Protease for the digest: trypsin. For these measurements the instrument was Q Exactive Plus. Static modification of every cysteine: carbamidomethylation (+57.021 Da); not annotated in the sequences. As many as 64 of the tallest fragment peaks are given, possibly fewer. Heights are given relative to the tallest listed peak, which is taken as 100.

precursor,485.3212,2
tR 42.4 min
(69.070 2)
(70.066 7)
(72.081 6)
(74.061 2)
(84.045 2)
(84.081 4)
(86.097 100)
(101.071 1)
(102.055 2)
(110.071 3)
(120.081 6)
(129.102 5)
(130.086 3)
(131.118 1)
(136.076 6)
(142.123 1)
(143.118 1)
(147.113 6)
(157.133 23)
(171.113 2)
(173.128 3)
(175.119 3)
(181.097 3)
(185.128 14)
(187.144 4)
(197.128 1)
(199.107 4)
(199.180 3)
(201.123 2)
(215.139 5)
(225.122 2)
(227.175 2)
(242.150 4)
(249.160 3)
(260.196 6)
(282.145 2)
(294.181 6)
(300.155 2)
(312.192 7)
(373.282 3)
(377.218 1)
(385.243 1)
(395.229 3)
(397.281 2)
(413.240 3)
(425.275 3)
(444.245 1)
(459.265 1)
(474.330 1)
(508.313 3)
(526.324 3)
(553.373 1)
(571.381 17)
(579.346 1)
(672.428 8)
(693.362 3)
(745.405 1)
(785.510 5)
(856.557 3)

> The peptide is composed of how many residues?
9 residues long.

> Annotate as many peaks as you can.
70.066 immonium P | 74.061 immonium T | 84.081 immonium K-NH3 | 86.097 immonium L/I | 129.102 y1-H2O | 130.086 y1-NH3 | 147.113 y1 | 157.133 a2 | 171.113 internal-TP-CO | 181.097 internal-TP-H2O | 185.128 b2 | 187.144 internal-IT-CO | 197.128 internal-IT-H2O | 199.107 internal-TP | 199.180 internal-II-CO | 215.139 internal-IT | 227.175 internal-II | 260.196 y2 | 282.145 internal-TPT-H2O | 294.181 internal-ITP-H2O | 300.155 internal-TPT | 312.192 internal-ITP | 373.282 y3 | 413.240 internal-ITPT | 425.275 internal-PTII | 474.330 y4 | 553.373 y5-H2O | 571.381 y5 | 579.346 b6-H2O | 672.428 y6 | 785.510 y7 | 856.557 y8

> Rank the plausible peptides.
LAITPTIIK (0.99)

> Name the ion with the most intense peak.
m/z 86.097, ion immonium L/I, the immonium ion of leucine or isoleucine.

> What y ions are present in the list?
y1, y2, y3, y4, y5, y6, y7 and y8.

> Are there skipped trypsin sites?
No, none.

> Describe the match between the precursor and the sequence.
The mass error is +0.9 ppm, as the calculated m/z is 485.3208.